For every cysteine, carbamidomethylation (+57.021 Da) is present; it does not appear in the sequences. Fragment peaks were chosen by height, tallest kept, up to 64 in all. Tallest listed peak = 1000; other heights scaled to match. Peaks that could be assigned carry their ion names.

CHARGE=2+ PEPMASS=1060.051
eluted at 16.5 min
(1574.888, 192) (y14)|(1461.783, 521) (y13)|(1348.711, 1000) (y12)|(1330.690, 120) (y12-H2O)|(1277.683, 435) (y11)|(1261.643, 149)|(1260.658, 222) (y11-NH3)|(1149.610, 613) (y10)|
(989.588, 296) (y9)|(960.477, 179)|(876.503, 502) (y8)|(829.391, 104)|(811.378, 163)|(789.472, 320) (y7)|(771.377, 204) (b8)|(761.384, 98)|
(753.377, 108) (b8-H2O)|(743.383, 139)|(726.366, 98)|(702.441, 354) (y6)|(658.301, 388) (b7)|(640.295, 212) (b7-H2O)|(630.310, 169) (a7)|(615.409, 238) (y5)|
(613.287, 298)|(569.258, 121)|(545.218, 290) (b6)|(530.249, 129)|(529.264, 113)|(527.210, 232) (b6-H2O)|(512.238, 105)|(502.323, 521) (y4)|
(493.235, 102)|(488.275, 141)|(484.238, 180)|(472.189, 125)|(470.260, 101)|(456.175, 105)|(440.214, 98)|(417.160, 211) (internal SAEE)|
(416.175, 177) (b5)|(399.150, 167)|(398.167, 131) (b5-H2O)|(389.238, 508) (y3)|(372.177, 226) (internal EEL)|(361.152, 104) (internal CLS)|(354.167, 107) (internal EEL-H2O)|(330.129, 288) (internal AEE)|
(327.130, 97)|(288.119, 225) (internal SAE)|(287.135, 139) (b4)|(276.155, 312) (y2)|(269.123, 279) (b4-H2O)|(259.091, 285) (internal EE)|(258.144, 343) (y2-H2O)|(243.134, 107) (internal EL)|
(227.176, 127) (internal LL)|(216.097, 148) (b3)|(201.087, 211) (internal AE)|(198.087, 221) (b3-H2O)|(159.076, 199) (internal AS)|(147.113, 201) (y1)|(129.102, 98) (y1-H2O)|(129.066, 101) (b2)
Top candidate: GASAEELLAQCLSSSLLLEK
Match probability: 99%
Modifications: only the fixed ones | Elemental formula: C90H155N23O33S | Calculated monoisotopic mass: 2118.0878 Da | Backbone bonds with an ion: 18 of 19 | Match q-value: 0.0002 | Stretches of unproven order: G1-A2

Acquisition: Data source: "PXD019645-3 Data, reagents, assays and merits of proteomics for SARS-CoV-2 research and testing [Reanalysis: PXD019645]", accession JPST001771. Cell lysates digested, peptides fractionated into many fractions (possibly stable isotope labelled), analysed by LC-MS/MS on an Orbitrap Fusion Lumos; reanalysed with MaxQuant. Sample conditions: material: cells. Protease used: trypsin. Measured on Orbitrap Fusion Lumos.